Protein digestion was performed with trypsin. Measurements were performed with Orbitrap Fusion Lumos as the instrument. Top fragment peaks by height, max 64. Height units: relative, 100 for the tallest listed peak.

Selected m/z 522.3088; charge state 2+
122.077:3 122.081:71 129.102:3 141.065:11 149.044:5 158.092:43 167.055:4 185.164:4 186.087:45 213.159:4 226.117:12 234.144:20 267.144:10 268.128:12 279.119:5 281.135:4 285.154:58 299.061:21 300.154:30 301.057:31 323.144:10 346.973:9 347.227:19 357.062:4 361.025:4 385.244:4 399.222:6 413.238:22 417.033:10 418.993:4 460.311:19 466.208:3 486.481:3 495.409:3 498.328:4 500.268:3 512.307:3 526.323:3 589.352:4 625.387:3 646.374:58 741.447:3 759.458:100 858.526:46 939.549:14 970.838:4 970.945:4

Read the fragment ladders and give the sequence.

A neutral mass of 1042.603 Da follows from the precursor at m/z 522.3088 with charge 2+.

The y ions, taken from the C-terminus, build up from water plus a proton (19.018):
y2 234.144: +215.126 = a gap that may be K + S (this step gives no order)
y3 347.227: +113.083 = L/I
y4 460.311: +113.084 = L/I
y5 589.352: +129.041 = E
y6 646.374: +57.022 = G
y7 759.458: +113.084 = L/I
y8 858.526: +99.068 = V
What remains between the final y ion and the whole peptide (MH+)? 185.08 = a gap that may be A + N, or G + Q (this step gives no order)

The b-ion series, read from the N-terminus, with a start of 1.007 (one proton):
b2 186.087: +185.080 = a gap that may be A + N, or G + Q (this step gives no order)
b3 285.154: +99.067 = V

What the steps support is <gap 185.080>VLGELL<gap 215.126>; they leave the rest open. Leu and Ile weigh the same, so both are written L.

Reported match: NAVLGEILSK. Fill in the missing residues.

NA weighs 185.080, for the gap of 185.080.
SK weighs 215.127, for the gap of 215.126.
Its calculated mass is 1042.602 Da, and the precursor gives 1042.603.

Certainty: 99%
Peak annotations: 129.10: y1-18, 158.09: a2, 185.16: VL-28 internal, 186.09: b2, 213.16: VL internal, 234.14: y2, 267.14: b3-18, 268.13: b3-17, 285.15: b3, 300.15: LGE internal, 347.23: y3, 399.22: VLGE internal, 413.24: LGEI internal, 460.31: y4, 589.35: y5, 646.37: y6, 741.45: y7-18, 759.46: y7, 858.53: y8